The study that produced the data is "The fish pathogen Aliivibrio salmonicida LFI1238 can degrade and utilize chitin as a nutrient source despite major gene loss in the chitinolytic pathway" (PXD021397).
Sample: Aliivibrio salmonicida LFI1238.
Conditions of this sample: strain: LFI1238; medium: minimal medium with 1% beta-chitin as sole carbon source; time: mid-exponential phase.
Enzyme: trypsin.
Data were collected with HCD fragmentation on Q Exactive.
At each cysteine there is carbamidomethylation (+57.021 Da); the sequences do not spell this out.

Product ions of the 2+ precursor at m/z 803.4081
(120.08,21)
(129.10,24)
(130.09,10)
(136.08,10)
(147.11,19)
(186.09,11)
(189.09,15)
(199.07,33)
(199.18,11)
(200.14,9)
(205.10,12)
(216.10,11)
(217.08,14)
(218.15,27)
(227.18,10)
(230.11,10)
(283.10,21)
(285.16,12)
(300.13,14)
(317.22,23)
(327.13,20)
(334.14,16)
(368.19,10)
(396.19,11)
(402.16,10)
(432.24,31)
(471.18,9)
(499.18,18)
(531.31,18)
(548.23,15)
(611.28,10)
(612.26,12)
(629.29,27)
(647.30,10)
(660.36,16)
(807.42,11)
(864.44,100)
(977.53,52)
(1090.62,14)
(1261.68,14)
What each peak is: y1 (147.11), y2 (218.15), y3 (317.22), y4 (432.24), y5 (531.31), y6 (660.36), y7 (807.42), y8 (864.44), y9 (977.53), y10 (1090.62), y12 (1261.68), b2 (217.08), b4 (402.16), b6 (629.29), y1-H2O (129.10), y1-NH3 (130.09), y2-H2O (200.14), b2-H2O (199.07), b3-H2O (327.13), b5-NH3 (499.18), b6-H2O (611.28), b6-NH3 (612.26), a2 (189.09), internal QG (186.09), internal LI-CO (199.18), internal GF (205.10), internal LI (227.18), internal TQ (230.11), internal GNL (285.16), internal QGN (300.13), internal GFE (334.14), F immonium (120.08)
ID: DTQGNLIGFEVDVAK (confidence 0.99)
Share of listed intensity explained: 87%
Bond coverage: 13 of 14
Observed mass: 1604.802 Da